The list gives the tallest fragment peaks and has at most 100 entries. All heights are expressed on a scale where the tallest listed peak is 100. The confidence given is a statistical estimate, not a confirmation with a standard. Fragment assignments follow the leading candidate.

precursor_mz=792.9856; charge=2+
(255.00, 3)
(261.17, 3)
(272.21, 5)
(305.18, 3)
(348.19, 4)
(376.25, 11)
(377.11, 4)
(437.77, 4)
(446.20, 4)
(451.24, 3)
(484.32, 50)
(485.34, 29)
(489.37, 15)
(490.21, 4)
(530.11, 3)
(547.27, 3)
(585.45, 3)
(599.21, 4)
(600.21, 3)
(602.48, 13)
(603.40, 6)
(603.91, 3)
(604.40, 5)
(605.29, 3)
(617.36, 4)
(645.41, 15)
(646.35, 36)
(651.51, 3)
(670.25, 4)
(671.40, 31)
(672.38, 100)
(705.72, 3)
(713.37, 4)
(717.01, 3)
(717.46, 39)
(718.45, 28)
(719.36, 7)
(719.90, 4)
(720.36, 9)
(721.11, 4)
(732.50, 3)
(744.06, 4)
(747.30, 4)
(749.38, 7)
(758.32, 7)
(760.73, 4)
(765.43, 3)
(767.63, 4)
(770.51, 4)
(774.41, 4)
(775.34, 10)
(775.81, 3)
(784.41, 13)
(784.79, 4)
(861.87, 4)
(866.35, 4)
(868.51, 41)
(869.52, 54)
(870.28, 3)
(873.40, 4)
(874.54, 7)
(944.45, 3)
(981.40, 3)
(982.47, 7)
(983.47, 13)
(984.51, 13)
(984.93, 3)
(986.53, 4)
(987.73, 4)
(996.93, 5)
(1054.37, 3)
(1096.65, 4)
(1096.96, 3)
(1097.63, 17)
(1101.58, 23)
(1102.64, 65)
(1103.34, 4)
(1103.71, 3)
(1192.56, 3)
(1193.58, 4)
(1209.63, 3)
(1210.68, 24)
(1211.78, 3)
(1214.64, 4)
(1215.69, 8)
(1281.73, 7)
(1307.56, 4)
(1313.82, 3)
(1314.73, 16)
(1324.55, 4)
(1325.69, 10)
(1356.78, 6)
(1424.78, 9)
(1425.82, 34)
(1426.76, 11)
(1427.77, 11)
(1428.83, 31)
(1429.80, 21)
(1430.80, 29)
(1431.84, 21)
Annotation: 484.32 y4; 868.51 y8; 717.46 b4; 1101.58 b8; 489.37 b2; 602.48 b3; 983.47 y9; 376.25 b1; 603.40 b3 isotope; 272.21 y2; 986.53 b7; 774.41 b5; 490.21 b2 isotope; 1096.65 y10; 377.11 b1 isotope; 1214.64 b9; 1209.63 y11; 1313.82 b10
Ranking: {"(+304.21)-ALLDGVIDLVPR": "confident"}
Monoisotopic mass: 1583.9571 Da | Intensity explained: 22% | Bonds covered: 9 of 11 | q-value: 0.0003 | Source protein: N-formylglutamate deformylase (KY5_5940, A0A291QHC8) | Protein positions: 186-197 | Species: Streptomyces formicae

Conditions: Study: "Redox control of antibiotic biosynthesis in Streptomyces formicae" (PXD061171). Sample source (organism): Streptomyces formicae. Conditions of this sample: material: whole-cell biomass; medium: SFM agar; time: 5 days growth. Proteins were proteolysed with trypsin. Instrument: Orbitrap Eclipse; fragmentation: CID. Fragment tolerance: 0.5 m/z.